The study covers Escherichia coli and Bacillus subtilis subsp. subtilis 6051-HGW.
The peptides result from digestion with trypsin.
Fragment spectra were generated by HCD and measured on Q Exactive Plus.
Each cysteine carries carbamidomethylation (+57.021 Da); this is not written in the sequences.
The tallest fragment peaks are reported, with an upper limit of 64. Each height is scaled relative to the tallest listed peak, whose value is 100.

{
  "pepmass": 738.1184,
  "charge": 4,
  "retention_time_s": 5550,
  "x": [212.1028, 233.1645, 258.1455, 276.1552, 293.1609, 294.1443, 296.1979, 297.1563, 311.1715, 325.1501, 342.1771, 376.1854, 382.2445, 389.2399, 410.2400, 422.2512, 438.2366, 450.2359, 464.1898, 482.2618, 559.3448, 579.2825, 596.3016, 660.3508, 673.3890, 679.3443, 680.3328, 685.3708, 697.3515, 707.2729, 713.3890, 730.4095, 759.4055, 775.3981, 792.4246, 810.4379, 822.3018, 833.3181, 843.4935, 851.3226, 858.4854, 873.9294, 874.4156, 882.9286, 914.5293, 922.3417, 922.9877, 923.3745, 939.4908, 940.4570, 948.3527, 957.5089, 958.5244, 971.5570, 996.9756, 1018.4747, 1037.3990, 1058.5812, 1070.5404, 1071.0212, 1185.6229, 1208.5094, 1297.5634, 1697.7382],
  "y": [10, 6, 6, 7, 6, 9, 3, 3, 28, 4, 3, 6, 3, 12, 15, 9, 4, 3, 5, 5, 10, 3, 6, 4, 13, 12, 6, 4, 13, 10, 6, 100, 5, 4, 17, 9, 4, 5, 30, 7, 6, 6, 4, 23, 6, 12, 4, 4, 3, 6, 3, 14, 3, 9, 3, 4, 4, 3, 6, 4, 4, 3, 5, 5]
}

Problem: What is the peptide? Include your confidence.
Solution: NPVVGETIFIDPGHGDQDSGAIGNGLLEK
Match probability: 99%
Other candidates: none close

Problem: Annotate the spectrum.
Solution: 212.1028 b2; 258.1455 y2-H2O; 276.1552 y2; 293.1609 b3-H2O; 294.1443 b3-NH3; 296.1979 internal PVV; 311.1715 b3; 342.1771 internal IGNG; 376.1854 internal FID; 382.2445 a4; 389.2399 y3; 410.2400 b4; 422.2512 y8++; 450.2359 b5-NH3; 464.1898 internal PGHGD; 482.2618 internal PVVGE; 559.3448 y5; 579.2825 b6-NH3; 596.3016 b6; 673.3890 y6; 679.3443 b7-H2O; 697.3515 b7; 713.3890 y7-NH3; 730.4095 y7; 792.4246 b8-H2O; 810.4379 b8; 843.4935 y8; 873.9294 y18-H2O++; 874.4156 y18-NH3++; 882.9286 y18++; 914.5293 y9; 939.4908 b9-H2O; 957.5089 b9; 971.5570 y10; 996.9756 y20++; 1018.4747 b20++; 1058.5812 y11; 1185.6229 b11